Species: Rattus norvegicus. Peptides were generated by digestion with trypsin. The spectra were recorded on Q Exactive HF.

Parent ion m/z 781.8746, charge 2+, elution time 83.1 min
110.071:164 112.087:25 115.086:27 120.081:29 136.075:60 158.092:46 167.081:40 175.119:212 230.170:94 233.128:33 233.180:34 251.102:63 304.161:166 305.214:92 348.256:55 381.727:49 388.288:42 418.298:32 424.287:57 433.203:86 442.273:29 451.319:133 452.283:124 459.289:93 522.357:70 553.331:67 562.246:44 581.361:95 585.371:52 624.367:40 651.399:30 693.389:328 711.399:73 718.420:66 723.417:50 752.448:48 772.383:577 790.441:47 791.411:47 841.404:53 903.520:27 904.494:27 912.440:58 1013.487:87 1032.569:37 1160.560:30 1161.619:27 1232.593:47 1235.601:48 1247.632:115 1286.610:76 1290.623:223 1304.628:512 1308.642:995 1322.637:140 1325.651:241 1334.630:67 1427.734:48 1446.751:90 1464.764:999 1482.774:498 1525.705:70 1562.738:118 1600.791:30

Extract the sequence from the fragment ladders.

Precursor m/z 781.8746 at 2+ works out to 1561.735 Da neutral mass.

The y ions, taken from the C-terminus, build up from water plus a proton (19.018):
y1 175.119: +156.101 = R
y2 304.161: +129.042 = E
y3 433.203: +129.042 = E
y4 562.246: +129.043 = E
y6 772.383: +210.137 = maybe L/I + P; order not shown
The gap from the last y ion to the whole peptide (MH+) is 790.36, which corresponds to a gap that this step does not resolve

The b series goes from the N-terminus, and its starting value is a proton (1.007):
b1 452.283: +451.276 = F with the terminal +304.21
b2 553.331: +101.048 = T
b3 624.367: +71.036 = A

Given the precursor mass, the b ion at 624.367 and the y ion at 772.383 break bonds that are 167.00 apart: S(+79.97)

Combined: [TMTpro]-FTAS[Phospho]<gap 210.137>EEER. These steps give only the mass of each gap.

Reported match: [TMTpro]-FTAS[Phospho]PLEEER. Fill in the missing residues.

PL accounts for the 210.137 gap (calc. 210.137).
Calculated mass 1561.735 Da; observed 1561.735 Da.

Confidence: 99%
Interpreted peaks: imm. R-NH3 (112.087) | imm. F (120.081) | y(1)-NH3+ (158.092) | y(1)+ (175.119) | y(2)+ (304.161) | cleaved tag (305.214) | a(1)+ (424.287) | y(3)+ (433.203) | b(1)+ (452.283) | b(2)+ (553.331) | y(4)+ (562.246) | b(3)+ (624.367) | b(4)-H3PO4+ (693.389) | y(6)+ (772.383) | b(5)-H3PO4+ (790.441) | y(7)-H3PO4+ (841.404) | b(6)-H3PO4+ (903.520) | y(8)-H3PO4+ (912.440) | y(9)-H3PO4+ (1013.487) | b(7)-H3PO4+ (1032.569) | b(8)-H3PO4+ (1161.619) | prec+ (1562.738)